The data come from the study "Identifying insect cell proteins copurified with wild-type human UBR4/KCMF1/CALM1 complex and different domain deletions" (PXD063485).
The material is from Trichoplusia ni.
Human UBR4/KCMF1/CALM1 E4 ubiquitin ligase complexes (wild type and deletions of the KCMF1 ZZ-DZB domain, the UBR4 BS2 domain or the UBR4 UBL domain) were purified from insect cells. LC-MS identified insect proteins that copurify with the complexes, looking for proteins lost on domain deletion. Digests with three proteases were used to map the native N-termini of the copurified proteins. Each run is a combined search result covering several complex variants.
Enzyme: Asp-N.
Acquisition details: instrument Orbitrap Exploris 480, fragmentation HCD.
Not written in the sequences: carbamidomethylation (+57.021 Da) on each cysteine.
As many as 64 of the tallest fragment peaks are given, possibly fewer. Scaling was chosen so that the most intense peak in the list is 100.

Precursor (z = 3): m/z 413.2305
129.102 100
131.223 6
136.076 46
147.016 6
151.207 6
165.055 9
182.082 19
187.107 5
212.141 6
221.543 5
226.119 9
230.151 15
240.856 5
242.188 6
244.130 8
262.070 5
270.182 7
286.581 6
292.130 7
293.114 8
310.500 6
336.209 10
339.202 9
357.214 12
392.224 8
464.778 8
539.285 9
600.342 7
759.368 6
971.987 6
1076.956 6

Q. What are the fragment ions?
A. {"182.082": "y(1)", "539.285": "y(4)", "244.130": "b(2)", "357.214": "b(3)", "600.342": "b(5)", "464.778": "b(8)²⁺", "292.130": "y(2)-H2O", "293.114": "y(2)-NH3", "226.119": "b(2)-H2O", "339.202": "b(3)-H2O", "136.076": "Imm-Y"}

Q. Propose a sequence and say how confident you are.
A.
#1 DKLKDVTKQY (confident)

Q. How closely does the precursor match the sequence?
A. We calculate m/z 413.2311, so the error is -1.4 ppm.

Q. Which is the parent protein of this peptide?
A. 26S proteasome regulatory subunit 10B (LOC113494826, A0A7E5VLC9), residues 38 to 47.

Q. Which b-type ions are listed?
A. b2, b3, b5 and b8.

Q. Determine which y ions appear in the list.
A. y1 and y4.